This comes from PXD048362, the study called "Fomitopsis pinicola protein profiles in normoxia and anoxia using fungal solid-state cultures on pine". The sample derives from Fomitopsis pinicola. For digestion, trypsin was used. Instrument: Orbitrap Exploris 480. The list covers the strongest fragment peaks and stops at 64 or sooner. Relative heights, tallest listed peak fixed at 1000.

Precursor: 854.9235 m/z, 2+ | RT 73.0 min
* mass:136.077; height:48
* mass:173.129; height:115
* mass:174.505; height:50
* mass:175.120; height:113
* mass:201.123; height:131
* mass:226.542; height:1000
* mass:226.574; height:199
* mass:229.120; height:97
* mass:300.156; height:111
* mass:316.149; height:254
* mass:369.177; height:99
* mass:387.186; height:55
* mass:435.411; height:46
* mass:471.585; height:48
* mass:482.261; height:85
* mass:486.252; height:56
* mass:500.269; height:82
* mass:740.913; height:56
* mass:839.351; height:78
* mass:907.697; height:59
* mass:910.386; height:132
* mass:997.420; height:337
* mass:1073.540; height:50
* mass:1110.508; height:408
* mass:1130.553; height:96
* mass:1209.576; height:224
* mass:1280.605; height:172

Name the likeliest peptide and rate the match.
SIDLAVISADEEGYAR (firm, 99%)

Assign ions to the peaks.
- y10, 1110.508
- y9, 997.420
- b3, 316.149
- y11, 1209.576
- y12, 1280.605
- y8, 910.386
- b2, 201.123
- a2, 173.129
- y1, 175.120
- DLA internal, 300.156
- ID internal, 229.120
- b5-H2O, 482.261
- b5, 500.269
- y7, 839.351
- ISAD internal, 387.186
- Y immonium, 136.077

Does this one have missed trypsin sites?
It has none.

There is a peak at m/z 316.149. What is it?
The ion at m/z 316.149 is b3, corresponding to the first 3 residues (SID), charge 1+.